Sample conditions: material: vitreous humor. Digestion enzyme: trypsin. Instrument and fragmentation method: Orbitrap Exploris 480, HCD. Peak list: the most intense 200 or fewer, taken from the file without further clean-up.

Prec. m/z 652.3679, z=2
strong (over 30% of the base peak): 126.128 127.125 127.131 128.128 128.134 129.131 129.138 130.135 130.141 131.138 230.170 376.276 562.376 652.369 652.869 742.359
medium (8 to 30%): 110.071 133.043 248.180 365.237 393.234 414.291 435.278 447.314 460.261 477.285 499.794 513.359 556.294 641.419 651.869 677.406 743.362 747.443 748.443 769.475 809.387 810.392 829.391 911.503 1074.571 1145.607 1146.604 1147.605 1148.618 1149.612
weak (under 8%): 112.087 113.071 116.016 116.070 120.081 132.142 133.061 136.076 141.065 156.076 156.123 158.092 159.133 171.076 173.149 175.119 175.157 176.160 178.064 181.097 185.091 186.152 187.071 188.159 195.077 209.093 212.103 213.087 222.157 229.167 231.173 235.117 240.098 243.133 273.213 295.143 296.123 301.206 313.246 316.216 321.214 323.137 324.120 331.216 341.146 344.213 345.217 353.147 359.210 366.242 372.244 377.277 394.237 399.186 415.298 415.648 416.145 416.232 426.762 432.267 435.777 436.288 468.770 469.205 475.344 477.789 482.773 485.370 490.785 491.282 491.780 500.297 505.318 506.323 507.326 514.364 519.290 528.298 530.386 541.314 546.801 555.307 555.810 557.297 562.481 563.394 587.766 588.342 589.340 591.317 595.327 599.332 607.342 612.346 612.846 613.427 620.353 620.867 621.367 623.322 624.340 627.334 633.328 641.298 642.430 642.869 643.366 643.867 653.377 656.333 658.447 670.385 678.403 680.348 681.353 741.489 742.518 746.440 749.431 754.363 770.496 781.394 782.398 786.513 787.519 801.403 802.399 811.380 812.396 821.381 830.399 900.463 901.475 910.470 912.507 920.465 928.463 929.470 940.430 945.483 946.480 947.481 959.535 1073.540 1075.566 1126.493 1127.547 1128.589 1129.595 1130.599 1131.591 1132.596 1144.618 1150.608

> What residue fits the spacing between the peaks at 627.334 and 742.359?
A difference of 115.025 is observed; it matches aspartate (D), residue mass 115.027.

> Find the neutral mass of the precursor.
1302.721 Da, which is the difference m/z − 1.00728 multiplied by 2.

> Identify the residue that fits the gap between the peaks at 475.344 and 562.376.
They sit 87.032 apart, and that matches serine (S) (residue mass 87.032).

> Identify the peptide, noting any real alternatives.
[TMT6plex]-YYADSVK[TMT6plex], 99%

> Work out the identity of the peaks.
126.128 reporter ion; 127.125 reporter ion; 127.131 reporter ion; 128.128 reporter ion; 128.134 reporter ion; 129.131 reporter ion; 129.138 reporter ion; 130.135 reporter ion; 130.141 reporter ion; 131.138 reporter ion; 132.142 reporter ion isotope; 136.076 imm. Y; 230.170 intact tag; 231.173 intact tag isotope; 365.237 a1+; 366.242 a1+ isotope; 376.276 y1+; 377.277 y1+ isotope; 393.234 b1+; 394.237 b1+ isotope; 475.344 y2+; 528.298 a2+; 556.294 b2+; 557.297 b2+ isotope; 562.376 y3+; 627.334 b3+; 643.366 precursor-H2O++; 643.867 precursor-H2O++ isotope; 652.369 precursor++; 652.869 precursor++ isotope; 677.406 y4+; 678.403 y4+ isotope; 742.359 b4+; 743.362 b4+ isotope; 748.443 y5+; 801.403 a5+; 802.399 a5+ isotope; 811.380 b5-H2O+; 829.391 b5+; 830.399 b5+ isotope; 900.463 a6+; 911.503 y6+; 912.507 y6+ isotope; 928.463 b6+; 929.470 b6+ isotope